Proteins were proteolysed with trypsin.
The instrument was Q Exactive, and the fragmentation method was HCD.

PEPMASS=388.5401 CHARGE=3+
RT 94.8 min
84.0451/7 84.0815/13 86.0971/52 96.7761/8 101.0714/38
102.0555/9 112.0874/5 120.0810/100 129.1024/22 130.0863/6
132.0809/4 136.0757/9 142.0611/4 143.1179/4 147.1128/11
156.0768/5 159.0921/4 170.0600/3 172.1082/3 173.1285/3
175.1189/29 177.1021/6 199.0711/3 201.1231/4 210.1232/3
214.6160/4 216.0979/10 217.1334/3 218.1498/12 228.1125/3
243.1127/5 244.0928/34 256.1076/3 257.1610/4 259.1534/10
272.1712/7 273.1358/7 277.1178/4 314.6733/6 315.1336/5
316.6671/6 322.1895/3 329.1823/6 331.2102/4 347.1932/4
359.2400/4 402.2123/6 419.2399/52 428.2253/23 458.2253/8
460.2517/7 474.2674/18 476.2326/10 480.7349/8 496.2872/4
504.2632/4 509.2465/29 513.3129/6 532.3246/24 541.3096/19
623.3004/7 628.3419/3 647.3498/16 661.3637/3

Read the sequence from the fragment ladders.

The precursor, m/z 388.5401 with charge state 3+, has neutral mass 1162.598 Da.

We read the y series from the C-terminus, starting from water plus a proton (19.018):
y1 147.1128: +128.0950 = K
y2 218.1498: +71.0370 = A
y3 347.1932: +129.0434 = E
y4 476.2326: +129.0394 = E
y5 623.3004: +147.0678 = F
Delta mass, final y ion to intact peptide (MH+): 540.31 = residues not identified by this step

b ions: N-terminus first, starting mass one proton (1.007):
b ion 428.2253: +427.2180 = residues not identified by this step
b ion 541.3096: +113.0843 = L/I

Combined: [427.2180 Da]LFEEAK. These steps give only the mass of each gap. Mass does not tell L from I, so L stands for either.

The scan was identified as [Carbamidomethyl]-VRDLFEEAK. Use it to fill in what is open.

[Carbamidomethyl]-VRD weighs 427.218, for the gap of 427.2180.
The peptide's calculated mass is 1162.598 Da.

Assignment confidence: 85%
Identified fragments: E-H2O immonium 84.05, K-NH3 immonium 84.08, L/I immonium 86.10, E immonium 102.06, R-NH3 immonium 112.09, F immonium 120.08, a1+ 129.10, y1-NH3+ 130.09, y1+ 147.11, y2-NH3+ 201.12, b3++ 214.62, y2+ 218.15, int(FE) 277.12, y3-H2O+ 329.18, y3+ 347.19, b3+ 428.23, y4-H2O+ 458.23, y4+ 476.23, y8++ 504.26, a4+ 513.31, b4+ 541.31, y5+ 623.30